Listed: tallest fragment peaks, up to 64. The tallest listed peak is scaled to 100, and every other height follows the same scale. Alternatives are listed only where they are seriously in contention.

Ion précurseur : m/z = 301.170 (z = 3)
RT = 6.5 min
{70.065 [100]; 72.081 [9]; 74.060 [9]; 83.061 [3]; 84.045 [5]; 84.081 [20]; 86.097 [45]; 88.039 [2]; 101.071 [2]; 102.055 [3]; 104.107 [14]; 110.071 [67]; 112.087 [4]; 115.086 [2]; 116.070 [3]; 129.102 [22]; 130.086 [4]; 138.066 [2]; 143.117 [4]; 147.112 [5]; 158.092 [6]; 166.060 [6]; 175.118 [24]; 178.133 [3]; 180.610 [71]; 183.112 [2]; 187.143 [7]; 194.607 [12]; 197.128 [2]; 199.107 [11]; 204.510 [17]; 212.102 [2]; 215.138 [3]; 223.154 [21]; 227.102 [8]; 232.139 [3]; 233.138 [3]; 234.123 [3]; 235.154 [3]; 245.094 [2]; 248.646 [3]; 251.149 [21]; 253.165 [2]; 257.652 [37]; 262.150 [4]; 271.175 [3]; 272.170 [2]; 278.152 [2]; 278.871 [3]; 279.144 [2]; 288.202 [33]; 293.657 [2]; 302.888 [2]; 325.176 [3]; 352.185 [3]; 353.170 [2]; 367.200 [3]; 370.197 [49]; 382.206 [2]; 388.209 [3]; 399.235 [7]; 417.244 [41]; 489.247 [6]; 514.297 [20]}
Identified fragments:
175.118	y1
288.202	y2
417.244	y3
514.297	y4
257.652	y4 2+
251.149	b2
388.209	b3
194.607	b3 2+
158.092	y1-NH3
271.175	y2-NH3
399.235	y3-H2O
248.646	y4-H2O 2+
233.138	b2-H2O
370.197	b3-H2O
223.154	a2
199.107	PE-CO internal
227.102	PE internal
70.065	imm(P)
84.045	imm(E-H2O)
86.097	imm(L/I)
102.055	imm(E)
110.071	imm(H)
112.087	imm(R-NH3)
Sequences that fit: {"HIHPELR": "very strong, 99%"}
Modified residues: none
Calculated mass: 900.4930 Da
Backbone bonds with an ion: 5 of 6
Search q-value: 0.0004
Measured neutral mass: 900.488 Da
Order not shown by the fragments: H1-I2

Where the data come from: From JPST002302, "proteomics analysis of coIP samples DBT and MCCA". Sample origin: Mus musculus. Experimental condition: genotype: wild type; treatment: anti-MCCA antibody pull-down. Digestion: trypsin. The measurements used Q Exactive as the mass spectrometer and HCD for fragmentation.